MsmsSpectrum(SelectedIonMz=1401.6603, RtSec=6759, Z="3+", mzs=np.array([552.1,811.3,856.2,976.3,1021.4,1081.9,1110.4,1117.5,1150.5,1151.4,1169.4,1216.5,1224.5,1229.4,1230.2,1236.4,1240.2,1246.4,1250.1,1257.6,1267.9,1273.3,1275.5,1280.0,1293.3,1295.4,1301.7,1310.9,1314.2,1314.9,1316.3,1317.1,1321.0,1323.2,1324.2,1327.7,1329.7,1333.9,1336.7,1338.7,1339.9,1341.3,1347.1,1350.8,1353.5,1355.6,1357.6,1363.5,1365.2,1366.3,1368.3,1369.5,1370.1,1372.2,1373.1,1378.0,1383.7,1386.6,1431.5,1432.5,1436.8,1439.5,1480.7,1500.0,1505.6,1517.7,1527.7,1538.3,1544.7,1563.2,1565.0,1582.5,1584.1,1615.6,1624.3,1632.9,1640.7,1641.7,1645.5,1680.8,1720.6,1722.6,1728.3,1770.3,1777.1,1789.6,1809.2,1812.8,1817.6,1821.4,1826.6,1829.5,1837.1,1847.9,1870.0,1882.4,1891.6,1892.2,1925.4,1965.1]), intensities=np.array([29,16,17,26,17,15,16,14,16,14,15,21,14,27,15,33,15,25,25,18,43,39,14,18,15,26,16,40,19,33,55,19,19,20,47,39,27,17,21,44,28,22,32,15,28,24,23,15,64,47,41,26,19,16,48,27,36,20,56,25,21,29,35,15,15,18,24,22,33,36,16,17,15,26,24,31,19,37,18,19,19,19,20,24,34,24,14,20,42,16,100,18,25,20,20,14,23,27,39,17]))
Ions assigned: 552.1 -> y4, 1169.4 -> y9, 1316.3 -> y10 +F, 1431.5 -> y11 +D, 1544.7 -> y12 +I, 1645.5 -> y13 +T, 1789.6 -> y15 +SG, 1338.7 -> y23^2, 1837.1 -> y32^2, 1527.7 -> b14, 1640.7 -> b15 +I, 1280.0 -> b24^2, 1517.7 -> b28^2, 1582.5 -> b29^2 +E, 1720.6 -> b31^2 +EF, 1777.1 -> b32^2 +L, 1826.6 -> b33^2 +V, 1892.2 -> b34^2 +M, 1965.1 -> b35^2 +M(+15.99), 1432.5 -> y11 isotope
Possible peptides:
1. MLGQTPTKEELDAIIEEVDEDGSGTIDFEEFLVMM(+15.99)VR, 0.55
2. MLGQTPTKEELDAIIEEVDEDGSGTIDFEEFLVM(+15.99)MVR, 0.30
Positional isomers that this scan does not fully resolve.
Neutral mass: 4201.959 Da

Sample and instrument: Proteins were digested with trypsin. The data were collected using CID fragmentation. Low-resolution MS/MS; allow 0.5 m/z on fragment masses.